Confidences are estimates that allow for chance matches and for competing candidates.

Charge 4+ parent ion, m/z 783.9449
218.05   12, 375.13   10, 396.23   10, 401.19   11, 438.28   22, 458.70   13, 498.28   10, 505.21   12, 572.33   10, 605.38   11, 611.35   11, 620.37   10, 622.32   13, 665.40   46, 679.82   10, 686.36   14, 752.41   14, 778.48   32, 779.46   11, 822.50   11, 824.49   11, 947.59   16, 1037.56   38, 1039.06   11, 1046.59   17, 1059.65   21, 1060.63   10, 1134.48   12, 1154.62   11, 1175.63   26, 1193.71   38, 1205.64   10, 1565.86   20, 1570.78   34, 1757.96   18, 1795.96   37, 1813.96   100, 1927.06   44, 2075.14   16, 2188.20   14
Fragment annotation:
m/z 396.23: internal PAGAV
m/z 665.40: b8
m/z 752.41: y13^2
m/z 778.48: b9
m/z 822.50: y7
m/z 1037.56: y19^2
m/z 1046.59: y9
m/z 1175.63: y10
m/z 1795.96: y17-H2O
m/z 1813.96: y17
m/z 1927.06: y18
Shortlist:
- LPAGAVVGIPAIFLGGPVTNIEHSVIIHGQR, fairly confident
Modified residues: none | Chemical formula: C144H234N40O38 | Calculated mass: 3131.7608 Da | Explained intensity: 47% | Bond coverage: 9 of 30 | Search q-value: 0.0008 | From protein: Transmembrane protein 177 (Tmem177, Q8BPE4) | Measured neutral mass: 3131.750 Da | Order not fixed by the main ion series: L1-G8, P10-I12, G15-V18, T19-I21, H23-S24, V25-R31

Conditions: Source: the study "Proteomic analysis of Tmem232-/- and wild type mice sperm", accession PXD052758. The sample was taken from Mus musculus. The sample: material: sperm from caudal epididymis; time: 8 weeks old; multiplexed genotypes: Tmem232 knockout and wild type. The enzyme used for digestion was trypsin. Spectra were acquired on timsTOF Pro. Processing: isotope clusters collapsed and converted to charge 1; other peaks left as measured.